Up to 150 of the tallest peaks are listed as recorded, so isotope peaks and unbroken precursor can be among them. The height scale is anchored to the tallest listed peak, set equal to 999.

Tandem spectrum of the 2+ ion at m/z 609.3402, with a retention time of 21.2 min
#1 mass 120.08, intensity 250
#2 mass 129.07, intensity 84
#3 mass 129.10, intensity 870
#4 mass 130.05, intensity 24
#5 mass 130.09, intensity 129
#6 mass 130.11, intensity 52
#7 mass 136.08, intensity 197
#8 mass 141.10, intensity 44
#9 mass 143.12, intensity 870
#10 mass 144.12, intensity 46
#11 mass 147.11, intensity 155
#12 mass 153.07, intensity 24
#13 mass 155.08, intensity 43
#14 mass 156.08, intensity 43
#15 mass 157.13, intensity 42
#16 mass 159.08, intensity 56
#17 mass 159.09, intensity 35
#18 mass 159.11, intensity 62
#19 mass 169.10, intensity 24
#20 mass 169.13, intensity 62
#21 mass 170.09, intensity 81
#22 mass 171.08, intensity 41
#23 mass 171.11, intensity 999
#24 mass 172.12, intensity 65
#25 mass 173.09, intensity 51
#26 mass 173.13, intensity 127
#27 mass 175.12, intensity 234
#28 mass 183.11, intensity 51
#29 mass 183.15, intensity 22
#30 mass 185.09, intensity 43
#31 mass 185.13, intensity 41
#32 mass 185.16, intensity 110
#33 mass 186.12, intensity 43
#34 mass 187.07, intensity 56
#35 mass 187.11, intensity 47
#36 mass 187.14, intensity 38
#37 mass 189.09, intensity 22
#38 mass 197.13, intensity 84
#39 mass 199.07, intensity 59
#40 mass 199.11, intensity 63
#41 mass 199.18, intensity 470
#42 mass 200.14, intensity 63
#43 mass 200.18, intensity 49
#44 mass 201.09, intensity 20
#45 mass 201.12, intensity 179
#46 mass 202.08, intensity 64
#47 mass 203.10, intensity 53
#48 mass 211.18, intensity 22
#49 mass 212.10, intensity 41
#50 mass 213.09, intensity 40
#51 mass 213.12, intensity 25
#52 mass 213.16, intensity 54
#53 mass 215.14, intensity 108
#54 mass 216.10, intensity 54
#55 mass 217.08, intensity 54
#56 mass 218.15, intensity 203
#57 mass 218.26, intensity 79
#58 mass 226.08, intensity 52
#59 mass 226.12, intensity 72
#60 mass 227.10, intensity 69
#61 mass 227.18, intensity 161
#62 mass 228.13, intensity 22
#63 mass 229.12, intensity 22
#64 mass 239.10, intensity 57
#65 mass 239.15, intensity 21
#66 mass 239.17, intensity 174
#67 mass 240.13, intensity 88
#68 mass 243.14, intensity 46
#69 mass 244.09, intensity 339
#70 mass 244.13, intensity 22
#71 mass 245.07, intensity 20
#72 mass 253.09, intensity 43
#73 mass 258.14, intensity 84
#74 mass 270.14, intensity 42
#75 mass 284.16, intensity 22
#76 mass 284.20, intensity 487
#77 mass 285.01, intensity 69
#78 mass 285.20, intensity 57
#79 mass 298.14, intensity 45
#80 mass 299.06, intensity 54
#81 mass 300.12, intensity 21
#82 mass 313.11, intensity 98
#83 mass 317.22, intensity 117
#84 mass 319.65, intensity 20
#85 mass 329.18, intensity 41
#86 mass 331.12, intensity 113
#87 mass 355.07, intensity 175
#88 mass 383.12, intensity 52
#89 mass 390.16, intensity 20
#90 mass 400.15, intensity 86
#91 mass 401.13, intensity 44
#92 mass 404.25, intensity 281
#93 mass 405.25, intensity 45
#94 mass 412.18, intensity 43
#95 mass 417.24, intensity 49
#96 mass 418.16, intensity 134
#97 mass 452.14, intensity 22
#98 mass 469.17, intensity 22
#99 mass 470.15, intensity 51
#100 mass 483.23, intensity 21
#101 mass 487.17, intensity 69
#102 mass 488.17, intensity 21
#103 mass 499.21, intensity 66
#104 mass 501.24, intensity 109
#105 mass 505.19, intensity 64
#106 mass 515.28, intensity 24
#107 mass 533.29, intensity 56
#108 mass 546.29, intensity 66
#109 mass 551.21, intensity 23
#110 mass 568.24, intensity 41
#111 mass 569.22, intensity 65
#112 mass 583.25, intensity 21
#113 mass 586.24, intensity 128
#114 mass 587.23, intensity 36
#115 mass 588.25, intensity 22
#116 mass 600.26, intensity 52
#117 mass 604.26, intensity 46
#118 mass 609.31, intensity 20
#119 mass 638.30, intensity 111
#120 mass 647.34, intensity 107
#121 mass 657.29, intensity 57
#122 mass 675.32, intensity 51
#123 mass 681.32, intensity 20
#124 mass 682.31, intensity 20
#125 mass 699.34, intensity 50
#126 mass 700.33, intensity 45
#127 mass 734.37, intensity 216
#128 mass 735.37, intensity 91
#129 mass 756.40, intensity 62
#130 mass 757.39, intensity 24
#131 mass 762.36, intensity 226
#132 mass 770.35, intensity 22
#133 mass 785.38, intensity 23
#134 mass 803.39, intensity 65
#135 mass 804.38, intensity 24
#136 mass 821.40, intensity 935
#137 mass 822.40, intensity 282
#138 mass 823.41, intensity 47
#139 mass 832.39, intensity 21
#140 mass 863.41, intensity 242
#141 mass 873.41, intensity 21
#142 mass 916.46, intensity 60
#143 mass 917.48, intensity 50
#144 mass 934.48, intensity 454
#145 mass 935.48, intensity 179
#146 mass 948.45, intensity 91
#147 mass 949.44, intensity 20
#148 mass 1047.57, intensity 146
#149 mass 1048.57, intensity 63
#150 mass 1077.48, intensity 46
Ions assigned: 147.11 y1 +K, 218.15 y2 +A, 317.22 y3 +V, 404.25 y4 +S, 533.29 y5 +E, 647.34 y6 +N, 734.37 y7 +S, 821.40 y8 +S, 934.48 y9 +L, 1047.57 y10 +I, 171.11 b2 +AV, 284.20 b3 +I, 129.10 y1-H2O, 130.09 y1-NH3, 200.14 y2-H2O, 201.12 y2-NH3, 515.28 y5-H2O, 803.39 y8-H2O, 916.46 y9-H2O, 143.12 a2, 159.11 int. SV-CO, 169.10 int. SV-H2O, 185.16 int. VI-CO, 187.11 int. SV, 189.09 int. ES-CO, 199.07 int. ES-H2O, 199.18 int. IL-CO, 202.08 int. SN, 213.16 int. VI, 217.08 int. ES, 227.18 int. IL, 240.13 int. SVA-H2O, 258.14 int. SVA, 313.11 int. SNE-H2O, 331.12 int. SNE, 418.16 int. SSNE, 130.11 y1-H2O+i, 144.12 a2+i, 172.12 b2+i, 200.18 int. IL-CO+i, 285.20 b3+i, 405.25 y4+i, 804.38 y8-H2O+i, 822.40 y8+i, 823.41 y8+2i, 935.48 y9+i, 1048.57 y10+i
Sequences that fit:
  AVILSSNESVAK, probability 0.99
Modifications: none
Theoretical neutral mass: 1216.6663 Da
Share of listed intensity explained: 59%
Backbone bonds with an ion: 10 of 11
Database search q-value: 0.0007
Precursor neutral mass: 1216.666 Da
Residues the ladder does not order: A1-V2
Likely co-fragmented peptide: AGDLTSEELER, charge 2, m/z 610.29; its peaks: 129.07 b2, 175.12 y1, 244.09 b3, 417.24 y3, 546.29 y4, 762.36 y6, 863.41 y7

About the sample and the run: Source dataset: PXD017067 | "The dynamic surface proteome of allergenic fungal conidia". The sample: organism: Alternaria alternata; material: resting conidia. The peptides come from proteins digested with trypsin. The experiment used Q Exactive as its mass spectrometer.